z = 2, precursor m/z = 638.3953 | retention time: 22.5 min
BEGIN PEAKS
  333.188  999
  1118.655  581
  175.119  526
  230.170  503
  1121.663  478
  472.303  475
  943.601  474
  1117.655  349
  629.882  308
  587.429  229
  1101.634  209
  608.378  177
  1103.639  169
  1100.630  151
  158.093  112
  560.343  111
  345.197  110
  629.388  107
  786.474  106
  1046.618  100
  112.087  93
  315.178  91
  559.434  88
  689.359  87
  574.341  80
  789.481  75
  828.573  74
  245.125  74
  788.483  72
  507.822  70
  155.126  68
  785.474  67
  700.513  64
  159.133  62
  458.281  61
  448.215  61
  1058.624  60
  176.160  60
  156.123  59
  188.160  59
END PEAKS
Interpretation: [+229.1629]-K[+229.1629]LQDASR - secure
PTMs: a TMT 6/10/11-plex tag on the N-terminus and a TMT 6/10/11-plex tag on K1 | Intensity explained: 58% | Protein's organism: Mus musculus | Stretches of unproven order: none
Peak assignments: [(112.087, "imm R-NH3"), (158.093, "y1-NH3+"), (175.119, "y1+"), (230.170, "tag ion"), (245.125, "y2-NH3+"), (315.178, "y3-H2O+"), (333.188, "y3+"), (448.215, "y4+"), (472.303, "b4++"), (507.822, "b5++"), (559.434, "a1+"), (587.429, "b1+"), (629.388, "precursor-H2O++"), (629.882, "precursor-NH3++"), (689.359, "y6+"), (700.513, "b2+"), (828.573, "b3+"), (943.601, "b4+")]

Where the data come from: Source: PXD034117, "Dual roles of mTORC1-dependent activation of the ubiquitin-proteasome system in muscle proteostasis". Organism: Mus musculus. Conditions of this sample: material: skeletal muscle. Enzyme: trypsin. The spectra were recorded on Q Exactive HF.